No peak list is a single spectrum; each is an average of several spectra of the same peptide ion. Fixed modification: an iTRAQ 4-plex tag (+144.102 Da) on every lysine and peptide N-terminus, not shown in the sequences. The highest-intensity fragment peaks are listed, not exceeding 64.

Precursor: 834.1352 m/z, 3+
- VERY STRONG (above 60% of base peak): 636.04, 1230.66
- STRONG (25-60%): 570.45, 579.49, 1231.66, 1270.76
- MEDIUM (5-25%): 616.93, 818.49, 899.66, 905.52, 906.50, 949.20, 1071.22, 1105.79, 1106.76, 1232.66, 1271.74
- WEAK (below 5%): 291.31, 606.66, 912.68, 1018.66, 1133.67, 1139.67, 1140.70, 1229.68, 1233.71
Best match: KFETLSYLPDLSDVELAK
ID confidence: very high
Cleavages seen: 9 of 17
Order not shown by the fragments: K1-Y7, E15-A17
Marked peaks:
y1 +K: 291.31
y6: 818.49
y7 +S: 905.52
y8 +L: 1018.66
y9 +D: 1133.67
y10 +P: 1230.66
b7^2: 579.49
b8 +L: 1270.76
b8^2: 636.04
b13^2: 899.66
b14^2 +V: 949.20
b17^2 +ELA: 1105.79
b7-H2O: 1139.67
b7-H2O^2: 570.45
y7+i: 906.50
b7-H2O+i: 1140.70
y10+i: 1231.66
b8+i: 1271.74

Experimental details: Species: Arabidopsis thaliana. Fragment ions were generated by CID. Low-resolution MS/MS; allow 0.5 m/z on fragment masses.